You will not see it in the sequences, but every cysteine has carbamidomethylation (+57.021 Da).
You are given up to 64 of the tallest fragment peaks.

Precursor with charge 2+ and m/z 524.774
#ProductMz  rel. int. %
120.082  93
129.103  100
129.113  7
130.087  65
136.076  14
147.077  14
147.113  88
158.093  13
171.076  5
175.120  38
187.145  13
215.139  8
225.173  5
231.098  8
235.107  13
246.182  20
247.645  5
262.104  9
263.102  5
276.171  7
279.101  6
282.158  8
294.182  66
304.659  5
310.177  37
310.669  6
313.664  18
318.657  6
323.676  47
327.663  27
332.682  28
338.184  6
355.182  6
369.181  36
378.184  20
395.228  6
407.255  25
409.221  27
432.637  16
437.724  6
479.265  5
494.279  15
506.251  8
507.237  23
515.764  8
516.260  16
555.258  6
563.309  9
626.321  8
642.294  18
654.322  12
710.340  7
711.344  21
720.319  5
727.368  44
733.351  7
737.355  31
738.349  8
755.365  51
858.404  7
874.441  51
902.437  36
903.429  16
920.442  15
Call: RLHSCTFK
How sure: 0.99
Modified residues: only the fixed ones; Monoisotopic mass: 1047.5284 Da; Explained intensity: 64%; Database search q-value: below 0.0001
Identified fragments: 120.082 is imm. F, 129.103 is y1-H2O+, 129.113 is a1+, 130.087 is y1-NH3+, 147.113 is y1+, 247.645 is b4++, 276.171 is y2-H2O+, 294.182 is y2+, 318.657 is b5-H2O++, 327.663 is b5++, 338.184 is int. LHS, 369.181 is b6-H2O++, 378.184 is b6++, 395.228 is y3+, 407.255 is b3+, 437.724 is y7-H2O++, 494.279 is b4+, 515.764 is prec-H2O++, 516.260 is prec-NH3++, 555.258 is y4+, 626.321 is a5+, 642.294 is y5+, 654.322 is b5+, 727.368 is a6+, 737.355 is b6-H2O+, 738.349 is b6-NH3+, 755.365 is b6+, 874.441 is y7-H2O+, 902.437 is b7+

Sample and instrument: The sample originates from Arabidopsis thaliana. Conditions of this sample: strain: Col-0; genotype: wild type; material: seedlings (cotyledons); treatment: none (no lincomycin); time: 6 days after sowing; extract: soluble protein fraction. Digestion of the proteins employed trypsin. Which instrument? Q Exactive.